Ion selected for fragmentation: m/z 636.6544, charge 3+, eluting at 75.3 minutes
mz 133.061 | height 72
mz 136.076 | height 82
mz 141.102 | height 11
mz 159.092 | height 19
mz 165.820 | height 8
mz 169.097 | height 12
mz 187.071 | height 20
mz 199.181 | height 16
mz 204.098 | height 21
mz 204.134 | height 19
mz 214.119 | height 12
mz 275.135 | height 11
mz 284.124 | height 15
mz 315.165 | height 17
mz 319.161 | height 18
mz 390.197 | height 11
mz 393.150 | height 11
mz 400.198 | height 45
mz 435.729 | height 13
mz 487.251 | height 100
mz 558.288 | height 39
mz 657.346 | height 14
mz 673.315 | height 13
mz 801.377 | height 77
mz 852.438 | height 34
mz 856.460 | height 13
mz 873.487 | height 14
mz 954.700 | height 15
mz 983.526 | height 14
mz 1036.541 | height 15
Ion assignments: 204.13 = y1; 319.16 = y2; 390.20 = y3; 487.25 = y4; 558.29 = y5; 673.32 = y6; 801.38 = y8; 873.49 = b8; 1036.54 = b9; 856.46 = b8-NH3; 199.18 = a2; 141.10 = int. AP-CO; 169.10 = int. AP; 187.07 = int. AD; 284.12 = int. DAP; 315.17 = int. LSN; 136.08 = imm(Y)
Likeliest peptide: LLSNLFANYAGADAPADK[+57.0215] (confidence 30%) / LLSNLFANYAGADAPAD[+57.0215]K (confidence 10%) / something else (confidence 60%)
Same sequence; the site is what is uncertain.
Precursor neutral mass: 1906.941 Da

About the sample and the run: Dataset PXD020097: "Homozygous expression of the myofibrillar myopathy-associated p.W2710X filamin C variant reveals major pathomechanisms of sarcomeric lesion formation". The sample was prepared from Mus musculus. Sample conditions: material: soleus muscle fiber sarcoplasm, laser-microdissected; extract: tryptic digest. Enzymatic digestion was performed using trypsin. The measurements were made on Q Exactive.